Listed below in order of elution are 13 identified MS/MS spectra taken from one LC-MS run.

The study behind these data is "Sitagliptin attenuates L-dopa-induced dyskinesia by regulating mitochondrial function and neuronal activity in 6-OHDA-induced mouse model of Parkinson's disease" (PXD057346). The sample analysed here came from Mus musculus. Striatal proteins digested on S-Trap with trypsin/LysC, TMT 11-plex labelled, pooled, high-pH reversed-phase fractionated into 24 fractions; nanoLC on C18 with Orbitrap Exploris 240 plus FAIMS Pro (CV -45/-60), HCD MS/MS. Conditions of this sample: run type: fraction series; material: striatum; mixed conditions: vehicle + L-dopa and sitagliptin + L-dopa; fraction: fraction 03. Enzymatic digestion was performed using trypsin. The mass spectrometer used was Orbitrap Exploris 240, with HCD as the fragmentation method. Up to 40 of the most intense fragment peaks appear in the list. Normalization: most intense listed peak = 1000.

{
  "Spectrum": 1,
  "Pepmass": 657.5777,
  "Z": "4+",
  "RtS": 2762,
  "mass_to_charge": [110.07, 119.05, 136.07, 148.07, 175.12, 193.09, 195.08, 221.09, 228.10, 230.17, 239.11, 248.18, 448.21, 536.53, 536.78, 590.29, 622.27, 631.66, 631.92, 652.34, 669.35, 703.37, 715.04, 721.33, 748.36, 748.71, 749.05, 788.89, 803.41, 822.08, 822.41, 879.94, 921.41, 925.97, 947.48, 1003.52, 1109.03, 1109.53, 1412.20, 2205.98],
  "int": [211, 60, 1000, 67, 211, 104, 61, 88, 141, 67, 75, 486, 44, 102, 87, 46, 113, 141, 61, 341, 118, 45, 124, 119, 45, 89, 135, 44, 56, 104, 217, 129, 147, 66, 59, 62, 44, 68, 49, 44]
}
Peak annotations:
y1 +R 175.12
y4 +GSE 448.21
y6 +SS 622.27
y7 +V 721.33
y9 +AE 921.41
y12++ +LLR 652.34
y15++ +TGD 788.89
b16++ 1003.52
b16+++ 669.35
y17-H2O++ 879.94
y21-H2O++ 1109.03
y21-NH3++ 1109.53
int. GY-CO 193.09
int. GY 221.09
int. TH 239.11
imm H 110.07
imm Y 136.07
tag ion 230.17
What it could be: {"[+229.1629]-YGYTHLSTGDLLRAEVSSGSER": 0.90}

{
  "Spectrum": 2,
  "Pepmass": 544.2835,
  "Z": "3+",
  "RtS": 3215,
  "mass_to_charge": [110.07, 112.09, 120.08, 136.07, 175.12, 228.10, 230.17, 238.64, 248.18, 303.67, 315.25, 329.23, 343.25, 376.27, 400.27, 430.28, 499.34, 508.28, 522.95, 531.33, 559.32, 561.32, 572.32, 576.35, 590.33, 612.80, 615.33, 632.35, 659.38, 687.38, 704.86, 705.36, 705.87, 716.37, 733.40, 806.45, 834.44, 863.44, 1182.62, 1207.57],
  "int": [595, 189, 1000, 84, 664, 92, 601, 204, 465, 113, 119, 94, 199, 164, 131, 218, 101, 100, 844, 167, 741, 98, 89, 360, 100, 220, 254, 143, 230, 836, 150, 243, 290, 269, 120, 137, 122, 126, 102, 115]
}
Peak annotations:
y1 +R 175.12
b1 +[+229.1629]-I 343.25
b2 +S 430.28
b3 +E 559.32
b4 +Q 687.38
b5 +F 834.44
y4-CH4SO 561.32
y5-CH4SO 632.35
y6-CH4SO 733.40
a1 315.25
a3 531.33
a4 659.38
a5 806.45
precursor-CH4SO+++ 522.95
imm R-NH3 112.09
imm F 120.08
tag ion 230.17
What it could be: {"[+229.1629]-ISEQFTAM[+15.9949]FRR": 0.99}

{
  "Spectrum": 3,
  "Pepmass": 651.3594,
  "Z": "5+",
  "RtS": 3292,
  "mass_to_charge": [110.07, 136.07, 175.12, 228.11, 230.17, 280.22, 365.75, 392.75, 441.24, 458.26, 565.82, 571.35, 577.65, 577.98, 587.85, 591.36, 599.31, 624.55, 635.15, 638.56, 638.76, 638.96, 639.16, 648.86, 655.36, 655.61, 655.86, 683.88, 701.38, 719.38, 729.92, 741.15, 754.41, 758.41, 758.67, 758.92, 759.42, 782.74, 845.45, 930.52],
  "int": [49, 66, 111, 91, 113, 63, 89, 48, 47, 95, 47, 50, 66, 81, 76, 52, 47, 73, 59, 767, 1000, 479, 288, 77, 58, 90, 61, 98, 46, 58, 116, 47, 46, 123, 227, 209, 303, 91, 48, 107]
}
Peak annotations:
y1 +R 175.12
y4 +PSV 458.26
y5 +L 571.35
y8 +PYV 930.52
y11++ +NGK[+229.1629] 729.92
b7++ 587.85
y4-NH3 441.24
precursor-CH4SO^5 638.56
imm Y 136.07
tag ion 230.17
precursor-CH4SO^5 M+1 638.76
precursor-CH4SO^5 M+2 638.96
precursor-CH4SO^5 M+3 639.16
What it could be: {"[+229.1629]-K[+229.1629]M[+15.9949]NLGVGAYRDDNGK[+229.1629]PYVLPSVR": 0.90}

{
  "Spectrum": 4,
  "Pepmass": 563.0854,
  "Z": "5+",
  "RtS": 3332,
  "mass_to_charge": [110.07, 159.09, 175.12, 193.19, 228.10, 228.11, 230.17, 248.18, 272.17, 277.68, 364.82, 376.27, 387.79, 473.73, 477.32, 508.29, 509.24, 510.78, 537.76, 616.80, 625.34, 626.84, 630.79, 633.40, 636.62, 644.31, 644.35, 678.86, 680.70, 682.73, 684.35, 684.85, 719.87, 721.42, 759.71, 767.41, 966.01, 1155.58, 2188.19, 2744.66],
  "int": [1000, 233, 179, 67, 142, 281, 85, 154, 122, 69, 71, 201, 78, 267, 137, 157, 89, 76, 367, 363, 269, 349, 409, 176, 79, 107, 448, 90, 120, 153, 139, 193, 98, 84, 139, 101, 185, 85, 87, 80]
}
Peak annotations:
y1 +R 175.12
y2 +P 272.17
y4 +VH 508.29
y11++ 626.84
y12++ +D 684.35
y13++ +A 719.87
b6++ 473.73
b7++ +A 509.24
b8++ +G 537.76
b9++ +W 630.79
b16+++ 644.31
y8-NH3++ 510.78
y14-H2O++ 767.41
imm H 110.07
imm W 159.09
tag ion 230.17
y12++ M+1 684.85
What it could be: {"[+229.1629]-GLDRC[+57.0215]DAGWLADGSARYPIVHPR": 0.90}

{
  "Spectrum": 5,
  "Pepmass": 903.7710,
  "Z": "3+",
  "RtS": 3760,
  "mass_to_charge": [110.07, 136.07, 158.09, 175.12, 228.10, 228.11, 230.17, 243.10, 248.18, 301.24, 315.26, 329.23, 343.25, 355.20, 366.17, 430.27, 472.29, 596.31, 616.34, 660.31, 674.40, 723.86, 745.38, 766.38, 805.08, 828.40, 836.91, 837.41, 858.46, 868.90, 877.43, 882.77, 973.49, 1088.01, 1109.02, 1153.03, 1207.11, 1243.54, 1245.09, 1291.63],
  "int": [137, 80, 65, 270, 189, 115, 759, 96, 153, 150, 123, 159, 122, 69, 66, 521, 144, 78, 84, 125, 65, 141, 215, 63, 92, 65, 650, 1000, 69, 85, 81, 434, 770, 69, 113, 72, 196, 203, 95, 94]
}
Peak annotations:
y1 +R 175.12
y4 +AAL 430.27
y16++ 868.90
b1 +[+229.1629]-I 343.25
b2 +E 472.29
b4 +SG 616.34
b5 +E 745.38
b6 +L 858.46
b7 +D 973.49
y1-NH3 158.09
y16-CH4SO++ 836.91
a1 315.26
imm Y 136.07
tag ion 230.17
y16-CH4SO++ M+1 837.41
What it could be: {"[+229.1629]-IESGELDPERM[+15.9949]GSGIQYGDAALR": 0.90}

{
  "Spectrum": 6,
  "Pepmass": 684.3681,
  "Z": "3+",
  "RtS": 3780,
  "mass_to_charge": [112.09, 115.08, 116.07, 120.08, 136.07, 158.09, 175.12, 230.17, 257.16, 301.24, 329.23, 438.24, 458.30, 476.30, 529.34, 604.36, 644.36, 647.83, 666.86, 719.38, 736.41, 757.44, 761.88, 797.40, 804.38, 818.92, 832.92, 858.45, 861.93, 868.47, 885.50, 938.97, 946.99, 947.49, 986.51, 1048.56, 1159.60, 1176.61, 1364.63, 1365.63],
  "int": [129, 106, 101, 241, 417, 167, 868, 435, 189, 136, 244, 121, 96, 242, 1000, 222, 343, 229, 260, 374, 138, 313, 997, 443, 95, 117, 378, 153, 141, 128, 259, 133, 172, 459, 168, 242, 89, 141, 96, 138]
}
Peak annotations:
y1 +R 175.12
y4 +AIV 458.30
y5 +A 529.34
y6 +D 644.36
y7 +I 757.44
y8 +Q 885.50
y9 +Y 1048.56
y10 +Q 1176.61
y11++ +R 666.86
y14++ +FQD 861.93
b1 +[+229.1629]-V 329.23
b2 +F 476.30
b3 +Q 604.36
b4 +D 719.38
b5++ +R 438.24
b8++ +QYQ 647.83
b10++ +ID 761.88
b11++ +A 797.40
b12++ +A 832.92
y1-NH3 158.09
y2-NH3 257.16
y8-NH3 868.47
y10-NH3 1159.60
b5-NH3 858.45
b6-NH3 986.51
a1 301.24
imm R-NH3 112.09
imm F 120.08
imm Y 136.07
tag ion 230.17
What it could be: {"[+229.1629]-VFQDRQYQIDAAIVR": 0.99}

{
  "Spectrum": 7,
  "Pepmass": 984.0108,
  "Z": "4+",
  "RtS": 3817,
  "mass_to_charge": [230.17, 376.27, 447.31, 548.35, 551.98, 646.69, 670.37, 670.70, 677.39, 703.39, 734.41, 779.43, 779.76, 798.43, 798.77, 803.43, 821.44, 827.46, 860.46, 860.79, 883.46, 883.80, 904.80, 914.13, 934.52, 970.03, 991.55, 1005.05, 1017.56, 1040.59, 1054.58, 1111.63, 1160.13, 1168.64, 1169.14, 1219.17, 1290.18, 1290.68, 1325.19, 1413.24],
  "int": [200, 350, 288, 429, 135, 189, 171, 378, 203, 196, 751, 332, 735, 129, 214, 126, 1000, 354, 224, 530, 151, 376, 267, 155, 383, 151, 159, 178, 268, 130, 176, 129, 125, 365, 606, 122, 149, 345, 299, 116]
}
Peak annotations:
y1 +K[+229.1629] 376.27
y2 +A 447.31
y3 +T 548.35
y4 +E 677.39
y5 +G 734.41
y6 +S 821.44
y7 +L 934.52
b11++ 827.46
b11+++ 551.98
b14+++ +VAN 646.69
b15++ +A 1005.05
b15+++ 670.37
b16++ +V 1054.58
b16+++ 703.39
b18++ +LD 1168.64
b18+++ 779.43
b19+++ +G 798.43
b21++ +AD 1290.18
b21+++ 860.46
y6-H2O 803.43
y8-CH4SO 1017.56
y10-CH4SO 1290.68
b18-NH3++ 1160.13
tag ion 230.17
b15+++ M+1 670.70
b18+++ M+1 779.76
b19+++ M+1 798.77
b21+++ M+1 860.79
b18++ M+1 1169.14
What it could be: {"[+229.1629]-K[+229.1629]PRPTRAEGSDVANAVLDGADC[+57.0215]IM[+15.9949]LSGETAK[+229.1629]": 0.90}

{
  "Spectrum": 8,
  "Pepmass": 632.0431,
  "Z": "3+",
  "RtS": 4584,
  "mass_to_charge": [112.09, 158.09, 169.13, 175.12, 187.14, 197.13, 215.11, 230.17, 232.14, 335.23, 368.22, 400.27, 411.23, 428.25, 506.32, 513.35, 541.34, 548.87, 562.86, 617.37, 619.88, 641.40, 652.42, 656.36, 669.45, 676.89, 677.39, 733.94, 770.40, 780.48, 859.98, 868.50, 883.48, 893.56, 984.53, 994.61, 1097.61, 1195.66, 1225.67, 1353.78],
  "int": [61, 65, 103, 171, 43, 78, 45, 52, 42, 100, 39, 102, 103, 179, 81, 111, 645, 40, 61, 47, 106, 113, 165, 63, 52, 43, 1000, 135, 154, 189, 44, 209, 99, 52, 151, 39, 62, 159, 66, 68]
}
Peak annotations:
y1 +R 175.12
y2 +G 232.14
y4 +PV 428.25
y5 +L 541.34
y6 +D 656.36
y7 +N 770.40
y8 +I 883.48
y9 +T 984.53
y10 +I 1097.61
y11 +Q 1225.67
b2 +[+229.1629]-GI 400.27
b3 +L 513.35
b4 +R 669.45
b4++ 335.23
b7++ +QIT 506.32
b8++ +I 562.86
b9++ +N 619.88
b10 +D 1353.78
b10++ 677.39
b11++ +L 733.94
y1-NH3 158.09
y2-NH3 215.11
y4-NH3 411.23
b4-NH3 652.42
b5-NH3 780.48
b6-NH3 893.56
b7-NH3 994.61
int. PV-CO 169.13
int. PV 197.13
imm R-NH3 112.09
tag ion 230.17
What it could be: {"[+229.1629]-GILRQITINDLPVGR": 0.99}

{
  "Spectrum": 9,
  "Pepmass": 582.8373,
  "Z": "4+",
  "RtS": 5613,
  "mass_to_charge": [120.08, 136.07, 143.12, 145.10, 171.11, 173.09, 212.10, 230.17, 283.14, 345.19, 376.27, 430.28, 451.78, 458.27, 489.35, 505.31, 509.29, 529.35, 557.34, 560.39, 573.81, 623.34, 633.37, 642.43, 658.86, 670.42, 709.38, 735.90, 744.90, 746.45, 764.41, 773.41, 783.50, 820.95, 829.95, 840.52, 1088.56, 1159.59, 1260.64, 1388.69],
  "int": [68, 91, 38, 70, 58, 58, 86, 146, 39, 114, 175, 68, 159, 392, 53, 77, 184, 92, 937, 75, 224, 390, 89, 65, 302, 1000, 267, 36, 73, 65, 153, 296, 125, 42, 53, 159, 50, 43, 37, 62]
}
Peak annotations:
y1 +K[+229.1629] 376.27
y2 +E 505.31
y3 +Q 633.37
y4 +L 746.45
y5++ +R 451.78
y6++ +D 509.29
y7++ +E 573.81
y8++ +V 623.34
y9++ +A 658.86
y10++ +T 709.38
y11++ +A 744.90
y12++ +G 773.41
y13++ +L 829.95
b1 +[+229.1629]-D 345.19
b2 +L 458.27
b3 +V 557.34
b4 +L 670.42
b5 +L 783.50
b6 +G 840.52
y11-H2O++ 735.90
y12-H2O++ 764.41
y13-H2O++ 820.95
a2 430.28
a3 529.35
a4 642.43
int. LG-CO 143.12
int. AT-CO 145.10
int. LG 171.11
int. AT 173.09
tag ion 230.17
What it could be: {"[+229.1629]-DLVLLGATAVEDRLQEK[+229.1629]": 0.99}

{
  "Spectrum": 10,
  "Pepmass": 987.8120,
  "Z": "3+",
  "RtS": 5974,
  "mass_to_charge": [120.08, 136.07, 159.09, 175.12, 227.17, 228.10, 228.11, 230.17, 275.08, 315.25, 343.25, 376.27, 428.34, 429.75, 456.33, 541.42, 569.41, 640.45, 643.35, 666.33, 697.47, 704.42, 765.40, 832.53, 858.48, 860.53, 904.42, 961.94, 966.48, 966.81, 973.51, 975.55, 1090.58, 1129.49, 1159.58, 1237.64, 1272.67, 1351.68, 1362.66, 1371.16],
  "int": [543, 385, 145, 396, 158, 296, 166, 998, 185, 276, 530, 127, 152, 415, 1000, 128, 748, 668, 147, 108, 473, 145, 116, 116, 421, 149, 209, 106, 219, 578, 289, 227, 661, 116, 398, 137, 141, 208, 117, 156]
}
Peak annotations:
y1 +R 175.12
y4 +K[+229.1629]GD 704.42
b1 +[+229.1629]-L 343.25
b2 +L 456.33
b3 +L 569.41
b4 +A 640.45
b5 +G 697.47
b6 +Y 860.53
b7 +D 975.55
b8 +D 1090.58
b9 +F 1237.64
b10 +N 1351.68
y6-CH4SO 858.48
y7-CH4SO 973.51
y8-CH4SO 1159.58
y9-CH4SO 1272.67
a1 315.25
a2 428.34
a3 541.42
a6 832.53
precursor-CH4SO+++ 966.48
int. LL 227.17
int. NC[+57.0215] 275.08
imm F 120.08
imm Y 136.07
imm W 159.09
tag ion 230.17
precursor-CH4SO+++ M+1 966.81
What it could be: {"[+229.1629]-LLLAGYDDFNC[+57.0215]NIWDAM[+15.9949]K[+229.1629]GDR": 0.99}

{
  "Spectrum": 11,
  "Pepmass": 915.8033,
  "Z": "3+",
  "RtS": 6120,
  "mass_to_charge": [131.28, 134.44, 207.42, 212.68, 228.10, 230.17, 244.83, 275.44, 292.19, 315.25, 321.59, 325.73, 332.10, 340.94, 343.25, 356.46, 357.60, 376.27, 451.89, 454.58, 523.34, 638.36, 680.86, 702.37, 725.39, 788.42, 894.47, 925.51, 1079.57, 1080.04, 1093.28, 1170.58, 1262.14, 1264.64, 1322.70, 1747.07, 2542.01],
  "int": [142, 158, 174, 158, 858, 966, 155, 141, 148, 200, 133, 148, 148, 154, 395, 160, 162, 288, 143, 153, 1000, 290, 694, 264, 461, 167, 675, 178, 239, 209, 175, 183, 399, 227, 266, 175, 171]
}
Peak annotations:
y1 +K[+229.1629] 376.27
y2 +F 523.34
y3 +D 638.36
y4 +S 725.39
y6 +SL 925.51
b1 +[+229.1629]-I 343.25
b11++ 680.86
y8-CH4SO 1079.57
a1 315.25
precursor-CH4SO+++ 894.47
tag ion 230.17
What it could be: {"[+229.1629]-ISASSATRELDELM[+15.9949]ASLSDFK[+229.1629]": 0.90}

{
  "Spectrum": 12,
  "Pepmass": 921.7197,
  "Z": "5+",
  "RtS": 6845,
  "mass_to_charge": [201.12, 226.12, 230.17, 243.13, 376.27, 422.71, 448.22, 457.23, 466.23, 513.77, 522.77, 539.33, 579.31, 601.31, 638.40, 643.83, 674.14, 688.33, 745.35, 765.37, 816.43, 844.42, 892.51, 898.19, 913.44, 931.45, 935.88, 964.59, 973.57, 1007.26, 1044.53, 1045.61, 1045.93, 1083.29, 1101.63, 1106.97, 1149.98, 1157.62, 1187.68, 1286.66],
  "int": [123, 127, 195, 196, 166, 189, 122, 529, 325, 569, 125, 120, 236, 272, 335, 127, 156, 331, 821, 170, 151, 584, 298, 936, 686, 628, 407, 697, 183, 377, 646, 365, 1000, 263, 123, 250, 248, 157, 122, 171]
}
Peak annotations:
y1 +K[+229.1629] 376.27
y2 +Y 539.33
y3 +V 638.40
y12++ 964.59
y19+++ 898.19
y20+++ +L 935.88
y21+++ +I 973.57
y22+++ +T 1007.26
y24+++ +LD 1083.29
y25+++ +A 1106.97
y26+++ +E 1149.98
y27+++ +L 1187.68
b4 601.31
b5 +S 688.33
b6 +G 745.35
b7 +V 844.42
b8 +S 931.45
b9 +L 1044.53
b10 +L 1157.62
b11 +E 1286.66
b8-H2O 913.44
a7 816.43
int. SL 201.12
int. LE 243.13
tag ion 230.17
What it could be: {"[+229.1629]-EGNASGVSLLEALDTILPPTRPTDK[+229.1629]PLRLPLQDVYK[+229.1629]": 0.99}

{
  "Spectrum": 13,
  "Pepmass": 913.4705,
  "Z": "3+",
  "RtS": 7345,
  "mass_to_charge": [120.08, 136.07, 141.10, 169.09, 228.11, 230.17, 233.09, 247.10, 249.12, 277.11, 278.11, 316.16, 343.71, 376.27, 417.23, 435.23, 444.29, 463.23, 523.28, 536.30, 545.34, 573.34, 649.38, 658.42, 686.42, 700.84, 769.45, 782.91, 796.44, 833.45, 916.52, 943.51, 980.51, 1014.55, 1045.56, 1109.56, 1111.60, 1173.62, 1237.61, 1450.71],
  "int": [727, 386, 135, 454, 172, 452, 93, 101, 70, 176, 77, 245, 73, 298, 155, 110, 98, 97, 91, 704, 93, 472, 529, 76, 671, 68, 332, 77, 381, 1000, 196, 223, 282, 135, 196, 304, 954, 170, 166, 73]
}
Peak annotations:
y1 +K[+229.1629] 376.27
y2 +C[+57.0215] 536.30
y3 +L 649.38
y4 +F 796.44
y5 +F 943.51
y6 +A 1014.55
y7 +P 1111.60
b2 +[+229.1629]-LT 444.29
b3 +E 573.34
b4 +L 686.42
b5 +M[+15.9949] 833.45
b6 +F 980.51
b7 +E 1109.56
b8 +Q 1237.61
b5-CH4SO 769.45
b6-CH4SO 916.52
b7-CH4SO 1045.56
b8-CH4SO 1173.62
b10-CH4SO 1450.71
a3 545.34
a4 658.42
int. PA-CO 141.10
int. PA 169.09
int. FE-CO 249.12
int. FE 277.11
int. YN 278.11
int. PAF 316.16
int. PAFF 463.23
imm F 120.08
imm Y 136.07
tag ion 230.17
What it could be: {"[+229.1629]-LTELM[+15.9949]FEQYNIPAFFLC[+57.0215]K[+229.1629]": 0.99}